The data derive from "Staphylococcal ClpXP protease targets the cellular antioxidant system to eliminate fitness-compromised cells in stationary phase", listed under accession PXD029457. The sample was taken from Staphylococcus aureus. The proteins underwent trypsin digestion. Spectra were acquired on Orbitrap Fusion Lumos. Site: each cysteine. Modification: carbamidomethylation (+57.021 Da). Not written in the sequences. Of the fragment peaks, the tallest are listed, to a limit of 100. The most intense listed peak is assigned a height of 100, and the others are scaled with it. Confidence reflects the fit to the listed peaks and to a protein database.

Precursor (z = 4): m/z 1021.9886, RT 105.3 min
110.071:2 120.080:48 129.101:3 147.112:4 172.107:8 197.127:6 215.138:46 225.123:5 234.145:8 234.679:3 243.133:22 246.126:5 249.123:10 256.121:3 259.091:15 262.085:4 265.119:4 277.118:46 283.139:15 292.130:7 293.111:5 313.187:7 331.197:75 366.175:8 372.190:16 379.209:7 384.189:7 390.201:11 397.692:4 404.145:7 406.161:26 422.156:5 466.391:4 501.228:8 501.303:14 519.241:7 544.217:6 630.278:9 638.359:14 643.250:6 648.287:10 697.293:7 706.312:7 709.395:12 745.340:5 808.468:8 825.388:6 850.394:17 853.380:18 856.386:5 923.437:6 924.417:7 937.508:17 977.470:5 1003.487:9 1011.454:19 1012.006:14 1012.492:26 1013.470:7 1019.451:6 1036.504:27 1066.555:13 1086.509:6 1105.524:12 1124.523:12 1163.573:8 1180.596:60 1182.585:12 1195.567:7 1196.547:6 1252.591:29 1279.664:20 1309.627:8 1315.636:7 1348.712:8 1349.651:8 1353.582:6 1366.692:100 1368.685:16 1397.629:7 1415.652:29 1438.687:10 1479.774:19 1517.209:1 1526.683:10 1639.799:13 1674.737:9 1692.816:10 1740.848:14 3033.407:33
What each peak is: 110.071 imm. H, 120.080 imm. F, 129.101 y1-18, 147.112 y1, 215.138 a2, 225.123 b2-18, 234.145 y2, 243.133 b2, 249.123 internal FE-28, 259.091 internal EE, 262.085 internal TC, 265.119 internal EY-28, 277.118 internal FE, 283.139 internal PGQ, 292.130 internal YGA, 293.111 internal EY, 313.187 y3-18, 331.197 y3, 366.175 internal IHD, 372.190 b3-18, 379.209 internal AHGI, 384.189 internal PGQT, 390.201 b3, 404.145 internal EEY-18, 406.161 internal FEE, 422.156 internal EEY, 501.228 b4-18, 501.303 y5, 519.241 b4, 544.217 internal PGQTC, 630.278 b5-18, 638.359 y6, 648.287 b5, 706.312 internal PIHDEN, 709.395 y7, 808.468 y8, 937.508 y9, 1003.487 y19-17^2, 1012.006 y19^2, 1066.555 y10, 1163.573 y11-17, 1180.596 y11, 1279.664 y12, 1349.651 y13-17, 1366.692 y13, 1479.774 y14, 1517.209 y28^2, 1639.799 y15, 1740.848 y16, 3033.407 y28
Proposed peptide: ELFEEYGAISAPIHDENFPGQTCISVNEEVAHGIPSK
ID confidence: 99%
PTMs: only the fixed ones
Cleavages seen: 21 of 36
Protein match: Methionine aminopeptidase (map, P0A078)
Protein positions: 45-81
Organism: Staphylococcus aureus
Precursor neutral mass: 4083.925 Da